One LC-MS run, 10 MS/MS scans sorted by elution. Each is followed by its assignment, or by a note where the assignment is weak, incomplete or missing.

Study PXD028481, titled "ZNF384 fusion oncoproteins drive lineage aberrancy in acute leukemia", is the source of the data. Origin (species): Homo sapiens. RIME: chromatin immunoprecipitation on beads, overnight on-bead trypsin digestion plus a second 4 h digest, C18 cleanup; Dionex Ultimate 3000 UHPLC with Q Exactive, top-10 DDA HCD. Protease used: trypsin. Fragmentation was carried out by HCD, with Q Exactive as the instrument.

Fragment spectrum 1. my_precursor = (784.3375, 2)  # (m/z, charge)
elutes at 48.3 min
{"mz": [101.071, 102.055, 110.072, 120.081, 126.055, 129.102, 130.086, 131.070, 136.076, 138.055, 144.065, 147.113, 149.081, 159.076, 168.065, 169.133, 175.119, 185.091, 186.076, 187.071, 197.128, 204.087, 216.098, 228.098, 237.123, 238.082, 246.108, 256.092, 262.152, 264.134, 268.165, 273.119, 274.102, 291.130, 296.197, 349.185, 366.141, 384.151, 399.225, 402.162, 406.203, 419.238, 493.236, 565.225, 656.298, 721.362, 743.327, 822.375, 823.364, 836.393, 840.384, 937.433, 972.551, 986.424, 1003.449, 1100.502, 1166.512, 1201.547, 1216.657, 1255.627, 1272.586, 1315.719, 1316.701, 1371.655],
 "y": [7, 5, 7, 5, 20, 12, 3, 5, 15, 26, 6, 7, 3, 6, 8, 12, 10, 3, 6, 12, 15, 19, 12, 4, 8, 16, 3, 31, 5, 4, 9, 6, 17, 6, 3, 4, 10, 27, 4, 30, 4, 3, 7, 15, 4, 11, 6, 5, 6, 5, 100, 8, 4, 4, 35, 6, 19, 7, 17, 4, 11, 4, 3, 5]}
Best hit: [+27.9949]-GTSQYYPSYSGSSR
Reliability: high
Other possibilities: n/a
Monoisotopic mass: 1566.6587 Da | Precursor mass error: +1.1 ppm | From protein: Transcription factor E2-alpha (TCF3, P15923)
Peaks accounted for: 101.07 -> imm. Q, 136.08 -> imm. Y, 159.08 -> a2+, 175.12 -> y1+, 185.09 -> int PS, 187.07 -> b2+, 216.10 -> int SQ, 246.11 -> a3+, 256.09 -> b3-H2O+, 262.15 -> y2+, 274.10 -> b3+, 349.19 -> y3+, 384.15 -> b4-H2O+, 402.16 -> b4+, 406.20 -> y4+, 493.24 -> y5+, 565.23 -> b5+, 656.30 -> y6+, 743.33 -> y7+, 822.38 -> y8-H2O+, 823.36 -> y8-NH3+, 840.38 -> y8+, 986.42 -> y9-NH3+, 1003.45 -> y9+, 1166.51 -> y10+

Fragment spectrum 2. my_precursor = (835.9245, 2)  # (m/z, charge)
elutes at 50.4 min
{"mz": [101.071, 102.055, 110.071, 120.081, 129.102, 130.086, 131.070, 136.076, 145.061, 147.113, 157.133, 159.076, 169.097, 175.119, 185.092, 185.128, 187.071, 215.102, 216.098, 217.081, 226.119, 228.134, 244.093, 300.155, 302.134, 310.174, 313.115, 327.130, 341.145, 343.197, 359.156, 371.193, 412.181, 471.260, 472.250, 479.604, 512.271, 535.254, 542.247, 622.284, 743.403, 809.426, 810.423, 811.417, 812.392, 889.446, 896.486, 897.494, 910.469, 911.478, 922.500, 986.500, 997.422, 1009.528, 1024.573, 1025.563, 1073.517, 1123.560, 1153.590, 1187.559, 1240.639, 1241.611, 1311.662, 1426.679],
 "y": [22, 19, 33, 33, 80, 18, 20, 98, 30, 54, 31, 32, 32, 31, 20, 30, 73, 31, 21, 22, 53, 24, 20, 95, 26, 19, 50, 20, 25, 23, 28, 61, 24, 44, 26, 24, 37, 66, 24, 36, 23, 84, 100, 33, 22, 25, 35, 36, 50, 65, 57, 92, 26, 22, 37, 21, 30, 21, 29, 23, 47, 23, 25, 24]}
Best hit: GELALNSPGPLSPSGM[+15.9949]K
Reliability: high
Other possibilities: n/a
Monoisotopic mass: 1669.8345 Da | Precursor mass error: -0.0 ppm | From protein: Transcription factor E2-alpha (TCF3, P15923) | Specificity: one end was not made by the enzyme
Peaks accounted for: 102.06 -> imm. E, 129.10 -> y1-H2O+, 130.09 -> y1-NH3+, 147.11 -> y1+, 159.08 -> a2+, 187.07 -> b2+, 300.16 -> b3+, 343.20 -> a4+, 371.19 -> b4+, 535.25 -> y5+, 622.28 -> y6+, 889.45 -> y9+, 922.50 -> y10-CH4SO+, 986.50 -> y10+, 1009.53 -> y11-CH4SO+, 1073.52 -> y11+, 1187.56 -> y12+

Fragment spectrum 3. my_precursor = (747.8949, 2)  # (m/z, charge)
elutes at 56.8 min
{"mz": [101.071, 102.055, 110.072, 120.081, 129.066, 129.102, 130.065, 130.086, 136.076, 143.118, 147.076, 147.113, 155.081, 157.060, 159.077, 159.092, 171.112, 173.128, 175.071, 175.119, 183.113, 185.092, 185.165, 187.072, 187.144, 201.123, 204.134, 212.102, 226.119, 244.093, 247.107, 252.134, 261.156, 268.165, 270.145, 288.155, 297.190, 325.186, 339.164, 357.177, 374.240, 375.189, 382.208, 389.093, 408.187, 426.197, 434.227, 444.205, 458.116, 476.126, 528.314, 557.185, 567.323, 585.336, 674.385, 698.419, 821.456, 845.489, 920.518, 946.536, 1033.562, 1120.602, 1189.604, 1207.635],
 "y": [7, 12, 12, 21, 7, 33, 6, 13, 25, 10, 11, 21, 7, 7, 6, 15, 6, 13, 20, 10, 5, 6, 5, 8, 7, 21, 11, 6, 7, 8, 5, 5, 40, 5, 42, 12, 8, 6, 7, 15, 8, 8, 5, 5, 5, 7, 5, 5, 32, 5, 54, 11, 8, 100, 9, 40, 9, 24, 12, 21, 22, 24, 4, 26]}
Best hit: SSLSSSTFLGPGLGGK
Reliability: very high
Other possibilities: n/a
Monoisotopic mass: 1493.7726 Da | Precursor mass error: +1.8 ppm | From protein: Transcription factor E2-alpha (TCF3, P15923) | Specificity: one end was not made by the enzyme
Peaks accounted for: 120.08 -> imm. F, 129.10 -> y1-H2O+, 130.09 -> y1-NH3+, 143.12 -> int LG-CO, 147.08 -> a2+, 147.11 -> y1+, 155.08 -> int GP, 157.06 -> b2-H2O+, 171.11 -> int LG, 173.13 -> int SL-CO, 175.07 -> b2+, 183.11 -> int SL-H2O, 201.12 -> int SL, 204.13 -> y2+, 212.10 -> int GPG, 261.16 -> y3+, 268.17 -> int LGP, 270.15 -> b3-H2O+, 288.16 -> b3+, 325.19 -> int LGPG, 357.18 -> b4-H2O+, 374.24 -> y4+, 375.19 -> b4+, 382.21 -> int PGLGG, 444.21 -> b5-H2O+, 528.31 -> y6+, 585.34 -> y7+, 698.42 -> y8+, 845.49 -> y9+, 946.54 -> y10+, 1033.56 -> y11+, 1120.60 -> y12+, 1207.64 -> y13+

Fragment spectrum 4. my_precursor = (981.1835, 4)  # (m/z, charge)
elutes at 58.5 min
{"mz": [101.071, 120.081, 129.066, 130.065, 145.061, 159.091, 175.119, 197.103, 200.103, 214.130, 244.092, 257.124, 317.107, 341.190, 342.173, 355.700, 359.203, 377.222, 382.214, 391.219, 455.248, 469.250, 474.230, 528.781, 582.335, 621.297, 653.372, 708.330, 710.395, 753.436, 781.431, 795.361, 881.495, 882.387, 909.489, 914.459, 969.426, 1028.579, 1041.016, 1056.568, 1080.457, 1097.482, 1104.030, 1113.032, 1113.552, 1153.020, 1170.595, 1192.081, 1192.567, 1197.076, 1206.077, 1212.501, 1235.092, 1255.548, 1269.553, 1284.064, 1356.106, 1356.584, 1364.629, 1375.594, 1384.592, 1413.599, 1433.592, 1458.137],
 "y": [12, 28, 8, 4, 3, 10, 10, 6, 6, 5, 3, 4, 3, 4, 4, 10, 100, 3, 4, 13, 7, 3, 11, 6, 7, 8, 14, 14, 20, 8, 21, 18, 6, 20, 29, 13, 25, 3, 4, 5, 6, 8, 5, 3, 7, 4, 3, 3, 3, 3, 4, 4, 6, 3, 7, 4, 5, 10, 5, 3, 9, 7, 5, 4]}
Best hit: GRPASLAGAQFGGSGLEDRPSS[+79.9663]GSWGSGDQSSSSFDPSR
Reliability: low
Other possibilities: GRPASLAGAQFGGSGLEDRPS[+79.9663]SGSWGSGDQSSSSFDPSR (very low); GRPASLAGAQFGGSGLEDRPSSGS[+79.9663]WGSGDQSSSSFDPSR (very low)
From protein: Transcription factor E2-alpha (TCF3, P15923)
Peaks accounted for under the best match: 101.07 -> imm. Q, 120.08 -> imm. F, 129.07 -> int AG, 145.06 -> int GS, 159.09 -> imm. W, 175.12 -> y1+, 197.10 -> b2-NH3+, 200.10 -> int AQ, 214.13 -> b2+, 244.09 -> int DQ, 257.12 -> int GAQ, 317.11 -> int GSGD, 341.19 -> y3-H2O+, 342.17 -> y3-NH3+, 355.70 -> b8++, 359.20 -> y3+, 391.22 -> b9++, 455.25 -> b10++, 469.25 -> b5+, 474.23 -> y4+, 528.78 -> b11++, 582.34 -> b6+, 621.30 -> y5+, 653.37 -> b7+, 708.33 -> y6+, 710.40 -> b8+, 753.44 -> a9+, 781.43 -> b9+, 795.36 -> y7+, 881.50 -> a10+, 882.39 -> y8+, 909.49 -> b10+, 914.46 -> b19++, 969.43 -> y9+, 1041.02 -> b22-H3PO4++, 1080.46 -> y10-NH3+, 1097.48 -> y10+, 1113.03 -> b24-H3PO4++, 1153.02 -> b24-H2O++, 1170.60 -> b13+, 1206.08 -> b25-H3PO4++, 1212.50 -> y11+, 1255.55 -> y24-H3PO4++, 1284.06 -> y25-H3PO4++, 1384.59 -> y28-H3PO4++, 1458.14 -> y29-H3PO4++

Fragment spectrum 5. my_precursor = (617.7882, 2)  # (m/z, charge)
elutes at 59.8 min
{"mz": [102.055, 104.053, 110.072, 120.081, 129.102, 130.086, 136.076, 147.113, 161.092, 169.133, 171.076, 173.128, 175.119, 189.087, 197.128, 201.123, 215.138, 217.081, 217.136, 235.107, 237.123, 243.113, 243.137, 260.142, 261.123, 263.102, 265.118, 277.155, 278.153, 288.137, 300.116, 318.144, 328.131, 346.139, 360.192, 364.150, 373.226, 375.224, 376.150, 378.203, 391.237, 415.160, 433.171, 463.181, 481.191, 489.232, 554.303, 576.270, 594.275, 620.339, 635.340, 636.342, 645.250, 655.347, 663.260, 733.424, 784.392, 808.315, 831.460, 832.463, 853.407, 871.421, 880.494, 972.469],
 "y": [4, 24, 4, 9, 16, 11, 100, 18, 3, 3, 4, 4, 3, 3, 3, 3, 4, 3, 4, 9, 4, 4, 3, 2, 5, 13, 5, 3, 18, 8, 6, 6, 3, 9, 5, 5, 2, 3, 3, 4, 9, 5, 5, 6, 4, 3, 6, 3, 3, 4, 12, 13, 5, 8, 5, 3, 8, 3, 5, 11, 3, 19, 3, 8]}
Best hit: [+27.9949]-AYTSETYLMK
Reliability: high
Other possibilities: n/a
Monoisotopic mass: 1233.5587 Da | Precursor mass error: +2.5 ppm
Peaks accounted for: 102.06 -> imm. E, 104.05 -> imm. M, 129.10 -> y1-H2O+, 130.09 -> y1-NH3+, 136.08 -> imm. Y, 147.11 -> y1+, 161.09 -> int TS-CO, 171.08 -> int TS-H2O, 189.09 -> int TS, 217.08 -> int SE, 235.11 -> a2+, 237.12 -> int YT-CO, 260.14 -> y2-H2O+, 263.10 -> b2+, 265.12 -> int YT, 277.16 -> int YL, 278.15 -> y2+, 346.14 -> b3-H2O+, 360.19 -> int TYL-H2O, 364.15 -> b3+, 373.23 -> y3-H2O+, 378.20 -> int TYL, 391.24 -> y3+, 433.17 -> b4-H2O+, 481.19 -> int YTSE, 554.30 -> y4+, 655.35 -> y5+, 663.26 -> b6-H2O+, 784.39 -> y6+, 853.41 -> y7-H2O+, 871.42 -> y7+, 972.47 -> y8+

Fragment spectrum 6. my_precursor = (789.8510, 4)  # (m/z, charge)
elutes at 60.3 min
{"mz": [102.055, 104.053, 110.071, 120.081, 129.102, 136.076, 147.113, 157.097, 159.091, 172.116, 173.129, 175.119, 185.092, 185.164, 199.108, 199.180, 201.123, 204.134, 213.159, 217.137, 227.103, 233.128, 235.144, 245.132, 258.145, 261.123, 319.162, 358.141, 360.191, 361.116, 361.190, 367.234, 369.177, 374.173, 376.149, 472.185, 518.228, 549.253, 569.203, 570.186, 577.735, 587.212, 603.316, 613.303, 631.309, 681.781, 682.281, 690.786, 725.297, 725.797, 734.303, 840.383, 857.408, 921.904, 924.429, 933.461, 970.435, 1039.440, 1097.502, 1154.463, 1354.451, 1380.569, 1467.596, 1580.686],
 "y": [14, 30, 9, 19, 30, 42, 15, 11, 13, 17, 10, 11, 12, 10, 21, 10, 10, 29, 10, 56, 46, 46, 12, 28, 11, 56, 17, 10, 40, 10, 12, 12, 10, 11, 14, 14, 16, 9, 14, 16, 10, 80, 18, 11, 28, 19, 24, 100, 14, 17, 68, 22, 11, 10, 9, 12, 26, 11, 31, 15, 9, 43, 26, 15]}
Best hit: MLESGLPEMNDPYVLSPEDDDD[-18.0106]HQKDGK
Reliability: very low
Other possibilities: MLESGLPEMNDPYVLSPEDDD[-18.0106]DHQKDGK (very low); MLESGLPEMNDPYVLSPEDD[-18.0106]DDHQKDGK (very low)
Peaks accounted for under the best match: 102.06 -> imm. E, 104.05 -> imm. M, 110.07 -> imm. H, 129.10 -> y1-H2O+, 136.08 -> imm. Y, 147.11 -> y1+, 157.10 -> int SP-CO, 173.13 -> int LS-CO, 185.09 -> int SP, 185.16 -> int VL-CO, 199.11 -> int PE-CO, 201.12 -> int LS, 204.13 -> y2+, 213.16 -> int VL, 217.14 -> a2+, 227.10 -> int PE, 233.13 -> int PY-CO, 245.13 -> b2+, 258.15 -> int SGL, 261.12 -> int PY, 319.16 -> y3+, 358.14 -> int PEM, 360.19 -> int PYV, 361.12 -> int MND, 374.17 -> b3+, 376.15 -> int DPY, 472.19 -> int PEMN, 518.23 -> b5+, 577.74 -> y10++, 587.21 -> int PEMND, 603.32 -> a6+, 613.30 -> b6-H2O+, 631.31 -> b6+, 681.78 -> y12-H2O++, 682.28 -> y12-NH3++, 690.79 -> y12++, 725.30 -> y13-H2O++, 725.80 -> y13-NH3++, 734.30 -> y13++, 840.38 -> y15++, 857.41 -> b8+, 921.90 -> y16++, 924.43 -> y8+, 970.44 -> y17++, 1039.44 -> y9+, 1154.46 -> y10+, 1380.57 -> y12+, 1467.60 -> y13+, 1580.69 -> y14+

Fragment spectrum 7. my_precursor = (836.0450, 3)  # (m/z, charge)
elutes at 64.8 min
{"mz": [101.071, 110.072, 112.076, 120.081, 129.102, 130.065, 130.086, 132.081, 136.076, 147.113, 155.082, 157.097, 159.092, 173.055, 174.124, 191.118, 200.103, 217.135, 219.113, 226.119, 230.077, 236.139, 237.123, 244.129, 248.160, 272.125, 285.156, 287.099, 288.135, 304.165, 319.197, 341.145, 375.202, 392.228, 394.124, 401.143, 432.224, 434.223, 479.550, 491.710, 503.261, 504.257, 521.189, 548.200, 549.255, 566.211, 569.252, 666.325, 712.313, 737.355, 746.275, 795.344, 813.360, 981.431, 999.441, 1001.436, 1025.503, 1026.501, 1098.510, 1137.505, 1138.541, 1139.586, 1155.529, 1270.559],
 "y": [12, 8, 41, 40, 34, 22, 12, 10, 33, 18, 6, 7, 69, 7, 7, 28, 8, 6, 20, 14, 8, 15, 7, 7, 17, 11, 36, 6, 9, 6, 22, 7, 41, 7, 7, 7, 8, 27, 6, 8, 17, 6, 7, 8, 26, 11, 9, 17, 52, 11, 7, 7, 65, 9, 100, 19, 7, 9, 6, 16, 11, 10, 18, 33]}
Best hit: AFK[+27.9949]QYANDNGVDGVWTYDDATK
Reliability: high
Other possibilities: n/a
Monoisotopic mass: 2505.1084 Da | Precursor mass error: +1.9 ppm | From protein: Immunoglobulin G-binding protein G (spg, P06654)
Peaks accounted for: 101.07 -> imm. Q, 120.08 -> imm. F, 129.10 -> y1-H2O+, 130.09 -> y1-NH3+, 136.08 -> imm. Y, 147.11 -> y1+, 157.10 -> int GV, 159.09 -> imm. W, 173.06 -> int DG, 191.12 -> a2+, 219.11 -> b2+, 230.08 -> int ND, 248.16 -> y2+, 272.13 -> int GVD, 285.16 -> int K[+27.9949]Q, 287.10 -> int DNG, 288.14 -> int WT, 304.17 -> int FK[+27.9949], 319.20 -> y3+, 375.20 -> b3+, 394.12 -> int YDD, 401.14 -> int NDNG, 432.22 -> int FK[+27.9949]Q, 434.22 -> y4+, 491.71 -> y8-NH3++, 503.26 -> b4+, 549.26 -> y5+, 569.25 -> b10++, 666.33 -> b5+, 712.31 -> y6+, 737.36 -> b6+, 795.34 -> y7-H2O+, 813.36 -> y7+, 981.43 -> y8-H2O+, 999.44 -> y8+, 1098.51 -> y9+, 1137.51 -> b10+, 1155.53 -> y10+, 1270.56 -> y11+

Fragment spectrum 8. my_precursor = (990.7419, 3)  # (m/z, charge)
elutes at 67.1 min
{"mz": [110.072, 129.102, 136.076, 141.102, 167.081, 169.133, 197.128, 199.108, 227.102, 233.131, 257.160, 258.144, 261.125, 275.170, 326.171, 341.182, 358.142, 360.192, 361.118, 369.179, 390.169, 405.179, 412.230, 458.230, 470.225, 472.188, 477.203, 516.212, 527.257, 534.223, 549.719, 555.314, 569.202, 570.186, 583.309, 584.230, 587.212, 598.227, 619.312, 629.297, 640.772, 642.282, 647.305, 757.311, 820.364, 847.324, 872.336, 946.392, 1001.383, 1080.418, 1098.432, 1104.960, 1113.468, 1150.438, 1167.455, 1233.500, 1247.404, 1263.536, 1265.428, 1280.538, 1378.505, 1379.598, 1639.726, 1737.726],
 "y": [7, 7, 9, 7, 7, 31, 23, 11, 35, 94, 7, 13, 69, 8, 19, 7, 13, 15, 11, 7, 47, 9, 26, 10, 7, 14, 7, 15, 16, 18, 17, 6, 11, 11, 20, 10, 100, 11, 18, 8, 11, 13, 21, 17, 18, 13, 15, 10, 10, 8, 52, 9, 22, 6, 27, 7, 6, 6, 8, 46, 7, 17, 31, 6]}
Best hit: M[+15.9949]LESGLPEMNDPYVLS[+79.9663]PEDDDDHQK
Reliability: very high
Other possibilities: n/a
Monoisotopic mass: 2969.1984 Da | Precursor mass error: +1.8 ppm | From protein: Zinc finger protein 384 (ZNF384, Q8TF68)
Peaks accounted for: 110.07 -> imm. H, 129.10 -> y1-H2O+, 136.08 -> imm. Y, 197.13 -> b2-CH4SO+, 199.11 -> int PE-CO, 227.10 -> int PE, 233.13 -> a2+, 257.16 -> y2-H2O+, 258.14 -> y2-NH3+, 261.13 -> b2+, 275.17 -> y2+, 326.17 -> b3-CH4SO+, 358.14 -> int PEM, 360.19 -> int PYV, 361.12 -> int MND, 390.17 -> b3+, 412.23 -> y3+, 470.23 -> b5-CH4SO+, 472.19 -> int PEMN, 477.20 -> b4+, 516.21 -> b5-H2O+, 527.26 -> y4+, 534.22 -> b5+, 549.72 -> y9++, 583.31 -> b6-CH4SO+, 584.23 -> y10-H3PO4++, 587.21 -> int PEMND, 619.31 -> a6+, 629.30 -> b6-H2O+, 640.77 -> y11-H3PO4++, 642.28 -> y5+, 647.31 -> b6+, 757.31 -> y6+, 820.36 -> y14-H3PO4++, 872.34 -> y7+, 1001.38 -> y8+, 1080.42 -> y9-H2O+, 1098.43 -> y9+, 1113.47 -> y19-H3PO4++, 1167.46 -> y10-H3PO4+, 1233.50 -> b11+, 1265.43 -> y10+, 1280.54 -> y11-H3PO4+, 1378.51 -> y11+, 1379.60 -> y12-H3PO4+, 1639.73 -> y14-H3PO4+

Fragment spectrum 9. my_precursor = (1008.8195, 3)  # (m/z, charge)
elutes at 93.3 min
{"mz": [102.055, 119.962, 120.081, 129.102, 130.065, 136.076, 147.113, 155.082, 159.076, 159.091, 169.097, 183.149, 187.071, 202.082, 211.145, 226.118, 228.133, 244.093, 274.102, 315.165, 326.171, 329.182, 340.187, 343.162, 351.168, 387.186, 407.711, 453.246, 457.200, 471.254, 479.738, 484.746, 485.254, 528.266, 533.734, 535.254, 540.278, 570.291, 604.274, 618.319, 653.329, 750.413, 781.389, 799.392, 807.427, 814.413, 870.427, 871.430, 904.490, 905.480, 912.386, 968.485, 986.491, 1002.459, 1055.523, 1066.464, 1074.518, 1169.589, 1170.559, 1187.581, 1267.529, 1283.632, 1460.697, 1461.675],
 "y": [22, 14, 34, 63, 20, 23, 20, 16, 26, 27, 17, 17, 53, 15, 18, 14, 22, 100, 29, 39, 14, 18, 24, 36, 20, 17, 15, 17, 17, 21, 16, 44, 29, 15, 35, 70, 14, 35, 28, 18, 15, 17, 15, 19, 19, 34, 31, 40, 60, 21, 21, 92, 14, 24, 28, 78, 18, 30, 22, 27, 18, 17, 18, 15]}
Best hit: DAGVGGLTQAGFLSGELALNSPGPLS[+79.9663]PSGM[+15.9949]K
Reliability: very high
Other possibilities: n/a
Monoisotopic mass: 3023.4311 Da | Precursor mass error: +1.8 ppm | From protein: Transcription factor E2-alpha (TCF3, P15923)
Peaks accounted for: 102.06 -> imm. E, 120.08 -> imm. F, 129.10 -> y1-H2O+, 147.11 -> y1+, 155.08 -> int PG, 159.08 -> a2+, 183.15 -> int PL-CO, 187.07 -> b2+, 202.08 -> int NS, 211.15 -> int PL, 228.13 -> int LN, 244.09 -> b3+, 274.10 -> int SGE, 315.17 -> a4+, 329.18 -> int GGLT, 343.16 -> b4+, 351.17 -> y3+, 387.19 -> int LSGE, 407.71 -> y8-H3PO4++, 457.20 -> b6+, 471.25 -> y5-CH4SO+, 484.75 -> y10-H3PO4++, 528.27 -> y11-H3PO4++, 533.73 -> y10++, 535.25 -> y5+, 570.29 -> b7+, 604.27 -> y6-H3PO4+, 653.33 -> b8-H2O+, 781.39 -> b9-H2O+, 799.39 -> b9+, 814.41 -> y8-H3PO4+, 870.43 -> b10+, 871.43 -> y9-H3PO4+, 912.39 -> y8+, 968.49 -> y10-H3PO4+, 1002.46 -> y10-CH4SO+, 1055.52 -> y11-H3PO4+, 1066.46 -> y10+, 1074.52 -> b12+, 1169.59 -> b13-H2O+, 1170.56 -> b13-NH3+, 1267.53 -> y12+, 1460.70 -> b16+

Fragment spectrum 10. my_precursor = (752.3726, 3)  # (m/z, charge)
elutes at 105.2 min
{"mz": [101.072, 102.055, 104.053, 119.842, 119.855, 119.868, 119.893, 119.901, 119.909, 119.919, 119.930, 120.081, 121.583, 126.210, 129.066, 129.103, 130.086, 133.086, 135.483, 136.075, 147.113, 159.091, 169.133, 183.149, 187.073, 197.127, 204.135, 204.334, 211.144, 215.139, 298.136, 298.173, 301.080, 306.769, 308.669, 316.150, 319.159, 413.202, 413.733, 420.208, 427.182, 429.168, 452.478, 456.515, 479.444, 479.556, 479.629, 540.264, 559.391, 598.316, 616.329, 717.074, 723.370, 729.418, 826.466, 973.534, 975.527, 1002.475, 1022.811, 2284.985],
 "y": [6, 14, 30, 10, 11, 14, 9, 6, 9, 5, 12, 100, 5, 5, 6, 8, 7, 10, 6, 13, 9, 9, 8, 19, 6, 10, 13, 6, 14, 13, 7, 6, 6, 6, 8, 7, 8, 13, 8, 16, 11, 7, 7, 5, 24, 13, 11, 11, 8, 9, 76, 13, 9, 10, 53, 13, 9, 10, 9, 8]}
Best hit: ELSDLLDFSMMFPLPVTN[+0.9840]GK
Reliability: high
Other possibilities: n/a
Monoisotopic mass: 2254.0901 Da | Precursor mass error: +2.6 ppm | From protein: Transcription factor E2-alpha (TCF3, P15923)
Peaks accounted for: 102.06 -> a1+, 104.05 -> imm. M, 120.08 -> imm. F, 129.10 -> y1-H2O+, 130.09 -> y1-NH3+, 147.11 -> y1+, 169.13 -> int PV-CO, 183.15 -> int PL-CO, 197.13 -> int PV, 204.14 -> y2+, 211.14 -> int PL, 215.14 -> a2+, 298.17 -> int PVT, 308.67 -> y6++, 316.15 -> int LSD, 319.16 -> y3+, 413.20 -> int PVTN[+0.9840], 413.73 -> y8++, 420.21 -> y4+, 427.18 -> b4-H2O+, 540.26 -> b5-H2O+, 598.32 -> y6-H2O+, 616.33 -> y6+, 729.42 -> y7+, 826.47 -> y8+, 973.53 -> y9+, 1002.48 -> b9-H2O+